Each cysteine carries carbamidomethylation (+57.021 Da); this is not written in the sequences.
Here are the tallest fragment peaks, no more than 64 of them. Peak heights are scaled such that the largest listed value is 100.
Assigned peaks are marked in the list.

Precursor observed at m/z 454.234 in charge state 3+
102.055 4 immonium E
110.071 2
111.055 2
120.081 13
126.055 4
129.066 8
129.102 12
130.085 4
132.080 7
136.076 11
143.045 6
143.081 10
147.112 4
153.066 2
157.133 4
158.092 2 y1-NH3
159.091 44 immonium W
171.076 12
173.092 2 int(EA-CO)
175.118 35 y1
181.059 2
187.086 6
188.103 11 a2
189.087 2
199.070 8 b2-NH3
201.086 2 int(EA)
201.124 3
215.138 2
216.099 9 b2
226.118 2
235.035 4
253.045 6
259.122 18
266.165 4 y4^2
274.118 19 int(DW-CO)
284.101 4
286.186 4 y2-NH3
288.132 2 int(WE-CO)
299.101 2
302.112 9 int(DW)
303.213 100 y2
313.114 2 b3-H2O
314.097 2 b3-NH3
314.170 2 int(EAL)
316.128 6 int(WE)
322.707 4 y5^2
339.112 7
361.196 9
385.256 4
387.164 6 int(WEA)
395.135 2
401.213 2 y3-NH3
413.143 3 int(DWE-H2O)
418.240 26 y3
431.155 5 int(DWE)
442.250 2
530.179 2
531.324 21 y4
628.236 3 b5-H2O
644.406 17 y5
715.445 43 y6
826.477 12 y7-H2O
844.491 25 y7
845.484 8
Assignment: NTDWEALIDKR
P(correct): 99%
Modifications: none
Calculated monoisotopic mass: 1359.6783 Da
Matched intensity: 70%
Bond coverage: 8 of 10
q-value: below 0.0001
Protein match: Lipoprotein (HMPREF9195_01400, A0AA87NU38)
Protein positions: 190-200
Measured neutral mass: 1359.680 Da

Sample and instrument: Sample details: material: cell pellet. Proteins were proteolysed with trypsin. The mass spectrometer used for acquisition was Q Exactive.